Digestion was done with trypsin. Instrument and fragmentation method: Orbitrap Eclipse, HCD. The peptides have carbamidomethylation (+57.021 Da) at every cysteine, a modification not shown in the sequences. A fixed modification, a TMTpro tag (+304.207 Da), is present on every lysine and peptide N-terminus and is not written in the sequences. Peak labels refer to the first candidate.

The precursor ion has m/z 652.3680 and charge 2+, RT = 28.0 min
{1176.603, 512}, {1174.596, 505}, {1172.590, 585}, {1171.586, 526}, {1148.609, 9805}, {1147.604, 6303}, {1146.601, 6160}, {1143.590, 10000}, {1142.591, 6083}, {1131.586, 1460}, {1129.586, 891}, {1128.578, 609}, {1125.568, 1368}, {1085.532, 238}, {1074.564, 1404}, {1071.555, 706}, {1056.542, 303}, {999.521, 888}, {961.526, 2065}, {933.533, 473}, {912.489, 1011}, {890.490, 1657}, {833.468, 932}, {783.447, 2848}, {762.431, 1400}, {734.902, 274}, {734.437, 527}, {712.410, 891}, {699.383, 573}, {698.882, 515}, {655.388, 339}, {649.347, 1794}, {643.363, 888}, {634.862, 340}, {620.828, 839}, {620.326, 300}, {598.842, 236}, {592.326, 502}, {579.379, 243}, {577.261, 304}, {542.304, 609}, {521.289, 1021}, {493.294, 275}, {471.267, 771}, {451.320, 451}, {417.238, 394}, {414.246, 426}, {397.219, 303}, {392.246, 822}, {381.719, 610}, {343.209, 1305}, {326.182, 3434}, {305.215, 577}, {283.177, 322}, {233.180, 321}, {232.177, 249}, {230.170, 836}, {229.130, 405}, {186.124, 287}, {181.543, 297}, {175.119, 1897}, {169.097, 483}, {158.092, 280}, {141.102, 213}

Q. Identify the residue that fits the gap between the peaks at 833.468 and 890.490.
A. It works out to 57.022, which fits glycine (G) (residue mass 57.021).

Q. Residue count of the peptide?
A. It has 11 residues.

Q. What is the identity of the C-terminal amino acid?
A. R, arginine.

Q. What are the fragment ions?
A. 175.119 y1, 343.209 y3, 414.246 y4, 471.267 y5, 542.304 y6, 655.388 y7, 712.410 y8, 783.447 y9, 912.489 y10, 392.246 b1, 521.289 b2, 592.326 b3, 649.347 b4, 762.431 b5, 833.468 b6, 890.490 b7, 961.526 b8, 158.092 y1-NH3, 229.130 y2-NH3, 326.182 y3-NH3, 397.219 y4-NH3, 493.294 a2, 734.437 a5, 933.533 a8, 643.363 precursor-H2O(2+), 305.215 cleaved tag

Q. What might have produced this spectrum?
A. SEAGLAGAPAR (very strong)